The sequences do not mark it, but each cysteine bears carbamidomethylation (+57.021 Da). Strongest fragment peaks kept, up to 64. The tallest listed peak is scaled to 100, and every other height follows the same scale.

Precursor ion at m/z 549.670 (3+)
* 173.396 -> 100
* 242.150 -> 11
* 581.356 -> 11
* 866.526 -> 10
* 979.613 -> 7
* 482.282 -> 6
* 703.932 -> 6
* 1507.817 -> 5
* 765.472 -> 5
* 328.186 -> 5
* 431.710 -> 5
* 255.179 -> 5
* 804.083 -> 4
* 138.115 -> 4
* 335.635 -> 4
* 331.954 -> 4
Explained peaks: 482.282 y4+, 581.356 y5+ +V, 765.472 y7+ +AI, 866.526 y8+ +T, 979.613 y9+ +I, 242.150 b2+ +LQ, 328.186 int. VLD
Interpretation: LQVLDVITAIVGLHR
Assignment confidence: fairly high, 90%
Chemical formula: C75H131N21O20
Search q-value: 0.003
Species: Ferrimicrobium acidiphilum
Precursor neutral mass: 1645.988 Da
Residues the ladder does not order: L1-Q2, V3-V6, A9-I10, G12-R15

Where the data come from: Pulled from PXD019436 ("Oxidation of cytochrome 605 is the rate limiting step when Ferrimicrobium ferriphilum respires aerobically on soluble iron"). The specimen is from Ferrimicrobium acidiphilum DSM 19497. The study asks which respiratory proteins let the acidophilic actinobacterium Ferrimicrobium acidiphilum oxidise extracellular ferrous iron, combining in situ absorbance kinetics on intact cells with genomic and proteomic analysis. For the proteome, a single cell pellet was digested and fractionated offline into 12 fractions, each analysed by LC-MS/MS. The sample: run type: fraction series; strain: DSM 19497; material: cells; fraction: basic reverse phase fraction 01. Proteins were proteolysed with trypsin. Which instrument and fragmentation? Orbitrap Fusion and HCD.